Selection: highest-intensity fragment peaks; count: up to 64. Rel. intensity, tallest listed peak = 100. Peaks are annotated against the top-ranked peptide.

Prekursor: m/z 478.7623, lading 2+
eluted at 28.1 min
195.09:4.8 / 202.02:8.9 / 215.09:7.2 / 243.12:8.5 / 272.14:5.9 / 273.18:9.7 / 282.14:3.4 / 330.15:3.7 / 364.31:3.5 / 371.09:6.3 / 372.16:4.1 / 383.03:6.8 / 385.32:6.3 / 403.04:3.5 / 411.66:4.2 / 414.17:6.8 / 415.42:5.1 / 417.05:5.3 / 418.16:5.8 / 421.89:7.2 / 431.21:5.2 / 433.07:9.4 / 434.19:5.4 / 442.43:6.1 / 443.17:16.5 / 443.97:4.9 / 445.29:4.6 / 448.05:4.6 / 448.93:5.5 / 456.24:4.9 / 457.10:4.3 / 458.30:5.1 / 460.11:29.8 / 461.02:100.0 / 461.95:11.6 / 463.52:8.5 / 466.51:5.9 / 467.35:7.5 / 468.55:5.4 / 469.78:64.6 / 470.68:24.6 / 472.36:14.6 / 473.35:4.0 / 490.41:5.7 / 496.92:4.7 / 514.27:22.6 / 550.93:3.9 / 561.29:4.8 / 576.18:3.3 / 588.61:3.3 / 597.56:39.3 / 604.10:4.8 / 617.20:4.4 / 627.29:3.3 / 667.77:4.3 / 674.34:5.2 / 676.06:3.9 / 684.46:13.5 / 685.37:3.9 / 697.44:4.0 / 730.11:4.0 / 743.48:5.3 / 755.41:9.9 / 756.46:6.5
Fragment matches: y2 = 272.14, y3 = 385.32, y4 = 514.27, y5 = 627.29, y6 = 684.46, y7 = 755.41, b2 = 202.02, b3 = 273.18, b4 = 330.15, b5 = 443.17, b7 = 685.37, precursor-H2O^2+ = 469.78
Candidate: NSAGIELPR [high]
Elemental formula: C40H69N13O14; Theoretical neutral mass: 955.5087 Da; Matched intensity: 27%; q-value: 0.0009; Protein match: NlpC/P60 family protein (spr, A0A4U9RM73); Residues: 68-76

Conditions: Protease: trypsin. MS instrument: Orbitrap Fusion Lumos | fragmentation: CID. Expect fragment mass errors of up to 0.5 m/z.